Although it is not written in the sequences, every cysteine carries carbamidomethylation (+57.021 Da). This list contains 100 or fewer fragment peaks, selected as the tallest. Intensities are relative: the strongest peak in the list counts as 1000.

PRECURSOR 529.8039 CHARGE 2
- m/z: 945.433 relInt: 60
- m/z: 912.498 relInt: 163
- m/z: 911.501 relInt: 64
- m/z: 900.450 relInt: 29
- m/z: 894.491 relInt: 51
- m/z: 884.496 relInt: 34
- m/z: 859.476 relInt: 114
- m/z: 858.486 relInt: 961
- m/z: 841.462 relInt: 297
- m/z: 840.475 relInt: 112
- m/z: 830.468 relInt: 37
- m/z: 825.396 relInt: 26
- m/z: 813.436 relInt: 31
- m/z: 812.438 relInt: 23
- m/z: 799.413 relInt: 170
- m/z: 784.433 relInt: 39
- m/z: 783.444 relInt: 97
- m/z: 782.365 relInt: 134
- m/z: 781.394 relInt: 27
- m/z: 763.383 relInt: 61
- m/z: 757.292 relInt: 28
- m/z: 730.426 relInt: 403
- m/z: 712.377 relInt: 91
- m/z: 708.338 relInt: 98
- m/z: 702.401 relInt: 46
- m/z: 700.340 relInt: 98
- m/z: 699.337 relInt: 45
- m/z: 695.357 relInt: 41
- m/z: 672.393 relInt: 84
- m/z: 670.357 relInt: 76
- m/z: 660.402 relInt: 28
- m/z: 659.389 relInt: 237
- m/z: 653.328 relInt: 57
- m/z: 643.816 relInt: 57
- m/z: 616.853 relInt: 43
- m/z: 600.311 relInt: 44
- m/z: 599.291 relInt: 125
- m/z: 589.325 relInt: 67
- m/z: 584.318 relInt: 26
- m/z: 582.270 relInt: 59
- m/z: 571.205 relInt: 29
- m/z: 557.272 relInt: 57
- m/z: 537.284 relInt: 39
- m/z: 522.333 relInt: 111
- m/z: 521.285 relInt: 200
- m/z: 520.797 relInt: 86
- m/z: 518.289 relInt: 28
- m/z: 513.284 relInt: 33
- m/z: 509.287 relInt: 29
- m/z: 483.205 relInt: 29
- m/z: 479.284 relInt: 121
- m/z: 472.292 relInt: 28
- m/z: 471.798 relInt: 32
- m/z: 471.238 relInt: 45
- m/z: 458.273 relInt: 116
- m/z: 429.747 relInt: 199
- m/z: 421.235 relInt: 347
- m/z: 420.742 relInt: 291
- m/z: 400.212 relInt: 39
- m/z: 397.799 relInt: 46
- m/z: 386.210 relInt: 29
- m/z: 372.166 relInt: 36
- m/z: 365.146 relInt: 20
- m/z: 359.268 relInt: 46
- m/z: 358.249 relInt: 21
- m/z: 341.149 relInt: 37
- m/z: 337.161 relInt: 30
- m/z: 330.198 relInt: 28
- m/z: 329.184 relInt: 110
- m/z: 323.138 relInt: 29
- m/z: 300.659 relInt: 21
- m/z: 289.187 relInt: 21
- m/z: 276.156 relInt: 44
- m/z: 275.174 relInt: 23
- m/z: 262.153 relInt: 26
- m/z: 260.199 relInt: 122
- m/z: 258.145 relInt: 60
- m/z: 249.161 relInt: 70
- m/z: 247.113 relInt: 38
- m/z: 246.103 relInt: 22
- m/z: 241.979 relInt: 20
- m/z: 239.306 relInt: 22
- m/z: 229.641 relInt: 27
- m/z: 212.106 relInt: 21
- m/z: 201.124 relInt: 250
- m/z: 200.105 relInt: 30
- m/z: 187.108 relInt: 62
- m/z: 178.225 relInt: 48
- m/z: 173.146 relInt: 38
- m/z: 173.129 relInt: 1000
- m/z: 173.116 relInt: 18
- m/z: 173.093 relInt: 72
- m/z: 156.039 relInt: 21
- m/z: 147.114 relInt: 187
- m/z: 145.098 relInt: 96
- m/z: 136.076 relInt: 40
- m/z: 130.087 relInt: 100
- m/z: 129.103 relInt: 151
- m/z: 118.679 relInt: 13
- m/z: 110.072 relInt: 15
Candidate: TVQAHYVLK
Certainty: very strong
Modifications: none | Formula: C49H79N13O13 | Calculated monoisotopic mass: 1057.5920 Da | Precursor error: +1.1 ppm | Explained intensity: 63% | Bond coverage: 8 of 8 | Taxon: Bos taurus | Order not shown by the fragments: none
Peak labels: {"immonium H": 110.072, "y1-H2O": 129.103, "y1-NH3": 130.087, "immonium Y": 136.076, "y1": 147.114, "a2": 173.129, "int QA": 200.105, "b2": 201.124, "y2": 260.199, "b3": 329.184, "y5 2+": 330.198, "int QAH": 337.161, "y3": 359.268, "int AHY": 372.166, "y7-NH3 2+": 421.235, "y7 2+": 429.747, "int AHYV": 471.238, "y8 2+": 479.284, "a5": 509.287, "int HYVL": 513.284, "precursor-H2O 2+": 520.797, "precursor-NH3 2+": 521.285, "y4": 522.333, "b5": 537.284, "y5": 659.389, "b6": 700.340, "y6": 730.426, "b7-H2O": 781.394, "b7": 799.413, "y7-NH3": 841.462, "y7": 858.486, "a8": 884.496, "b8-H2O": 894.491, "b8": 912.498}

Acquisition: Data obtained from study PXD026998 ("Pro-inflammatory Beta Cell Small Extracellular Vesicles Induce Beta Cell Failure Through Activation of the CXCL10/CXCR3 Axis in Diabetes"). Sampled organism(s): Mus musculus. The study examines how small extracellular vesicles released by pancreatic beta cells exposed to pro-inflammatory cytokines affect beta-cell function and islet inflammation. Proteomics compared small EVs from cytokine-treated and untreated MIN6 mouse beta cells. Recorded for this sample: strain: MIN6; material: small extracellular vesicles from beta cells; treatment: pro-inflammatory cytokines. Protein cleavage by trypsin. The instrument in this experiment was Orbitrap Fusion Lumos; ions were fragmented by HCD.